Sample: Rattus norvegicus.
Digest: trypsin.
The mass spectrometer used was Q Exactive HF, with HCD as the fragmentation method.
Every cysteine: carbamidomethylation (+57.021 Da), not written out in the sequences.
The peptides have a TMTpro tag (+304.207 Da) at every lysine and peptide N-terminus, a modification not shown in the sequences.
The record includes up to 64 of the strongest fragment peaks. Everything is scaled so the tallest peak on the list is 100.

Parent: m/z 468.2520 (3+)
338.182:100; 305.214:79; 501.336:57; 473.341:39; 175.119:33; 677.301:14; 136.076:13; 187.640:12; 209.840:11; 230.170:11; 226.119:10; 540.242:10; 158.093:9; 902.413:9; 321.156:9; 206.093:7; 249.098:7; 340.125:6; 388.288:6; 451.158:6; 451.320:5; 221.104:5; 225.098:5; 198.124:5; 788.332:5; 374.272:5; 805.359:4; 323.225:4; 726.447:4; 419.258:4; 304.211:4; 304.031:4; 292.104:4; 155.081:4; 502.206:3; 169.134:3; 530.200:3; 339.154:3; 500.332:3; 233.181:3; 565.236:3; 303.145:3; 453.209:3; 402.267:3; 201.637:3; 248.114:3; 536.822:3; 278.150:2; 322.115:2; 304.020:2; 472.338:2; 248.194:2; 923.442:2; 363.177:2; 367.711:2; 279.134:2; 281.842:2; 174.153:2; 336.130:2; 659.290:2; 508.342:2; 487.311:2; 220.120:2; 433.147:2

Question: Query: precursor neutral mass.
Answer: 1401.734 Da, where the mass equals 3 times (m/z − 1.00728).

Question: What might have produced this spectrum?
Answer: PVPQHSDYR (secure)

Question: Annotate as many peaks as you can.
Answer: 175.119 = y1 | 338.182 = y2 | 453.209 = y3 | 540.242 = y4 | 677.301 = y5 | 339.154 = y5^2 | 805.359 = y6 | 902.413 = y7 | 402.267 = b1 | 501.336 = b2 | 726.447 = b4 | 158.093 = y1-NH3 | 321.156 = y2-NH3 | 659.290 = y5-H2O | 788.332 = y6-NH3 | 374.272 = a1 | 473.341 = a2 | 198.124 = internal PQ-CO | 225.098 = internal HS | 226.119 = internal PQ | 322.115 = internal HSD-H2O | 340.125 = internal HSD | 363.177 = internal PQH | 565.236 = internal PQHSD | 136.076 = imm(Y) | 305.214 = whole tag